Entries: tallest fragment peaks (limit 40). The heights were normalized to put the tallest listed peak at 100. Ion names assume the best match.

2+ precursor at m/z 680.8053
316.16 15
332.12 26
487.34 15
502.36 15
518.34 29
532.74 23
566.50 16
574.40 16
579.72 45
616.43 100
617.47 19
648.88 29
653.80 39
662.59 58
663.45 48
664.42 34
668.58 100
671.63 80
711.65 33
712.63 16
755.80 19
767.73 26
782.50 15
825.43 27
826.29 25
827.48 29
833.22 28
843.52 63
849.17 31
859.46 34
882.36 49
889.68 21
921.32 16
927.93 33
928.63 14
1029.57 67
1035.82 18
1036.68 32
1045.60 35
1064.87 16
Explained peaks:
843.52: y6+
1029.57: y7+
332.12: b3+
518.34: b4+
782.50: b6+
825.43: y6-H2O+
671.63: precursor-H2O++
Best candidate: M[Oxidation]ALWYTEM[Oxidation]QR - 0.85
Molecular formula: C59H89N15O18S2
Explained intensity: 23%
Cleavages seen: 3 of 9
Neutral mass: 1359.596 Da
Stretches of unproven order: M1-L3, Y5-T6, E7-R10

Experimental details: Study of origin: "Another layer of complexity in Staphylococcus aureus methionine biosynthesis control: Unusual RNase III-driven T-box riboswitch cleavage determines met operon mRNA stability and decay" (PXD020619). The sample under study is from Staphylococcus aureus subsp. aureus str. Newman. Protease: trypsin. Fragment m/z values are accurate only to about 0.5.